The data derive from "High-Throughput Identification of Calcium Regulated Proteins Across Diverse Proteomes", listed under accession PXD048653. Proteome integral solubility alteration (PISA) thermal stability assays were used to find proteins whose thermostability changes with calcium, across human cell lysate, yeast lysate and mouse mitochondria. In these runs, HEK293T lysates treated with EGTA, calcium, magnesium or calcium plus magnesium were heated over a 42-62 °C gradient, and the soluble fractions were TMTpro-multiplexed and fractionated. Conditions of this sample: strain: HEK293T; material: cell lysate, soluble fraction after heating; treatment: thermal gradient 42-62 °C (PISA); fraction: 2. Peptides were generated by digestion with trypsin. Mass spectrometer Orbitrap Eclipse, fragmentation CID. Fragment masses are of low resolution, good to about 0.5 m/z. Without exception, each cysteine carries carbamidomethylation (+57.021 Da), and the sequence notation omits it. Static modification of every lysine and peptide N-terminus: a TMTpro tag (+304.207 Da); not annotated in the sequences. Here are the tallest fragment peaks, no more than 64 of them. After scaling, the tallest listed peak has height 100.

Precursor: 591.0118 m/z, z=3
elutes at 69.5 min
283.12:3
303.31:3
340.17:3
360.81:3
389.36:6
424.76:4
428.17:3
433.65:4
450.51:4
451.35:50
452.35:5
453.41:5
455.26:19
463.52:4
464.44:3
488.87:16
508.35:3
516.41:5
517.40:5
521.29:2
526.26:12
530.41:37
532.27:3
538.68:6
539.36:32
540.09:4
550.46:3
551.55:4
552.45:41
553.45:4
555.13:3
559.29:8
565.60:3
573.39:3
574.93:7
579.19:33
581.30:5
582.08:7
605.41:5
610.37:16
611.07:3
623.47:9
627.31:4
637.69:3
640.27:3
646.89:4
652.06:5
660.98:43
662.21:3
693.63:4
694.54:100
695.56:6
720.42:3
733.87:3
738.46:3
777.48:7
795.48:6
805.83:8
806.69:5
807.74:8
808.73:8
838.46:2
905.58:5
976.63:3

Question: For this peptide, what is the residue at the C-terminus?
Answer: K (lysine).

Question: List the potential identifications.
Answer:
1. YLIPNAGDATK, firm

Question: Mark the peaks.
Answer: y1 = 451.35 | y2 = 552.45 | y3 = 623.47 | y4 = 738.46 | y5 = 795.48 | y8++ = 539.36 | b2 = 581.30 | b3 = 694.54 | b5 = 905.58 | b6 = 976.63 | b6++ = 488.87 | b9++ = 610.37 | b10++ = 660.98 | y3-H2O = 605.41 | y4-H2O = 720.42 | y8-H2O++ = 530.41 | y1 isotope = 452.35 | b3 isotope = 695.56

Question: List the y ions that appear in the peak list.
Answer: y1, y2, y3, y4, y5 and y8.

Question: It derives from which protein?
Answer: TBC1 domain family member 23 (TBC1D23, Q9NUY8), residues 674 to 684.

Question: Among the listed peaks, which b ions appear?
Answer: b2, b3, b5, b6, b9 and b10.

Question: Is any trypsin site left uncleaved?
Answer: There are none.